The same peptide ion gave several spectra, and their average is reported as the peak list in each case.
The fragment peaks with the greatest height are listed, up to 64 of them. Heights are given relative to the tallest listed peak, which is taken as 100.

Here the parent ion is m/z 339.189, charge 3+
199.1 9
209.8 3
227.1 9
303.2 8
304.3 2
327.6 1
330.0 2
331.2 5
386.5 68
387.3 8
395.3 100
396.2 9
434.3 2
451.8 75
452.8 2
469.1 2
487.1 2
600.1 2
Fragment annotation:
395.3: y6++
451.8: y7++
227.1: b2+
199.1: a2+
303.2: y2+
331.2: y5++
209.8: y3++
Matches: {"ILQNEDKR": 0.99}
PTMs: none; Monoisotopic mass: 1014.5458 Da; Intensity explained: 68%; Bonds covered: 5 of 7; Taxon: Escherichia coli

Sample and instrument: Sample species: Escherichia coli. These are CID spectra. Fragments were measured at unit resolution, so match them within 0.5 m/z.